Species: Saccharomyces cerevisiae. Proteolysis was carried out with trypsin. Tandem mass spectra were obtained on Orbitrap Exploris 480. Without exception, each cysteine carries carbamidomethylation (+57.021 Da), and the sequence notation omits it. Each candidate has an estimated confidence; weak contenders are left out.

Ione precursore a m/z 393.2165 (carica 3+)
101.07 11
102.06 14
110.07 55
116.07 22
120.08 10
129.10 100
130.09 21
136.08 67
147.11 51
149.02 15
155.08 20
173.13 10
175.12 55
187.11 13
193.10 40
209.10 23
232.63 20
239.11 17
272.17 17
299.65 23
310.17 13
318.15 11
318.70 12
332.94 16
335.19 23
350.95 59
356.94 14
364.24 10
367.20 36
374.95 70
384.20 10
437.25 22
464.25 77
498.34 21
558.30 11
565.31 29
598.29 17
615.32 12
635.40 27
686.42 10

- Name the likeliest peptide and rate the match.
  KGKWDVPGYK
Conf.: near certain, 99%

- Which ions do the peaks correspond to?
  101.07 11 unknown
102.06 14 unknown
110.07 55 unknown
116.07 22 unknown
120.08 10 unknown
129.10 100 y1-H2O
130.09 21 y1-NH3
136.08 67 Imm-Y
147.11 51 y1
149.02 15 unknown
155.08 20 unknown
173.13 10 unknown
175.12 55 unknown
187.11 13 unknown
193.10 40 unknown
209.10 23 unknown
232.63 20 y4++
239.11 17 unknown
272.17 17 unknown
299.65 23 b5-NH3++
310.17 13 y2
318.15 11 unknown
318.70 12 unknown
332.94 16 unknown
335.19 23 unknown
350.95 59 unknown
356.94 14 unknown
364.24 10 unknown
367.20 36 y3
374.95 70 unknown
384.20 10 unknown
437.25 22 unknown
464.25 77 y4
498.34 21 unknown
558.30 11 unknown
565.31 29 unknown
598.29 17 b5-NH3
615.32 12 b5
635.40 27 unknown
686.42 10 unknown

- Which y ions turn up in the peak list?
  y1, y2, y3 and y4.

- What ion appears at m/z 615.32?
  m/z 615.32 = b5; the first 5 residues (KGKWD), charge 1+.